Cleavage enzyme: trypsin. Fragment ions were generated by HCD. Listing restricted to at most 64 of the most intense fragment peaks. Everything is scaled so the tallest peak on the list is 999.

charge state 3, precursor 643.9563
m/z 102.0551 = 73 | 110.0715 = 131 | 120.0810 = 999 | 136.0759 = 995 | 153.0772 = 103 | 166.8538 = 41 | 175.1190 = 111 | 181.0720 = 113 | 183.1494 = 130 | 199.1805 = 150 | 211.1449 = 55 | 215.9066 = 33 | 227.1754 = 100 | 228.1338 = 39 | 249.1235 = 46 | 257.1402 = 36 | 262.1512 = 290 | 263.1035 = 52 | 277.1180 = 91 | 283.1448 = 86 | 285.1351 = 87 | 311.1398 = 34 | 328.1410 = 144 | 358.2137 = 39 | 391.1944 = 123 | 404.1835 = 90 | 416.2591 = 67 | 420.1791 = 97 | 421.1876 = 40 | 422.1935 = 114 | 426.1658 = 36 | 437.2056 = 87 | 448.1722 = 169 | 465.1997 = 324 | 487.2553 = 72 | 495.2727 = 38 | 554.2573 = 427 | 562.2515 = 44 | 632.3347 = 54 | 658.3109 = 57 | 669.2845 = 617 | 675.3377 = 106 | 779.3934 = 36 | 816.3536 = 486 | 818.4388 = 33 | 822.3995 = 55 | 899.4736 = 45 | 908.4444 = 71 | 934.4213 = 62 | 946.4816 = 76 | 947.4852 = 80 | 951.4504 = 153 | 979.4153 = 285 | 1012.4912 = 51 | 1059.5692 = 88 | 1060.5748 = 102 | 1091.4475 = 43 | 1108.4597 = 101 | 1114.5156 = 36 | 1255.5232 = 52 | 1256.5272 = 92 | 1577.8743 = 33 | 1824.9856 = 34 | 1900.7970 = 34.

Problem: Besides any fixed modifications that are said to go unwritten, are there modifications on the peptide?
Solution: Yes, it has carbamylation on the N-terminus.

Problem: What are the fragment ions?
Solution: [(175.1190, "y1"), (262.1512, "y2"), (391.1944, "y3"), (554.2573, "y4"), (669.2845, "y5"), (816.3536, "y6"), (979.4153, "y7"), (1108.4597, "y8"), (1255.5232, "y9"), (181.0720, "b1"), (328.1410, "b2"), (465.1997, "b3"), (562.2515, "b4"), (675.3377, "b5"), (822.3995, "b6"), (951.4504, "b7"), (1114.5156, "b8"), (153.0772, "a1"), (437.2056, "a3"), (183.1494, "internal PL-CO"), (211.1449, "internal PL"), (249.1235, "internal FE-CO"), (257.1402, "internal FH-CO"), (263.1035, "internal FD"), (277.1180, "internal FE"), (283.1448, "internal YF-CO"), (285.1351, "internal FH"), (311.1398, "internal YF"), (358.2137, "internal PLF"), (426.1658, "internal YFD"), (487.2553, "internal PLFE"), (495.2727, "internal FHPL"), (102.0551, "Imm-E"), (110.0715, "Imm-H"), (120.0810, "Imm-F"), (136.0759, "Imm-Y")]

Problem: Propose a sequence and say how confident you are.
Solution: [Carbamyl]-HFHPLFEYFDYESR (prob. 99%)

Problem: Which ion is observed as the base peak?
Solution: At m/z 120.0810: Imm-F, corresponding to the immonium ion of phenylalanine.

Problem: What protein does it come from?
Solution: Vacuolar protein sorting-associated protein 35 (VPS35, Q96QK1), residues 420 to 433.

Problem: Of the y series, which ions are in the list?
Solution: y1, y2, y3, y4, y5, y6, y7, y8 and y9.

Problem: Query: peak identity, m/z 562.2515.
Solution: Assignment for m/z 562.2515: b4, i.e. the first 4 residues (HFHP), charge 1+.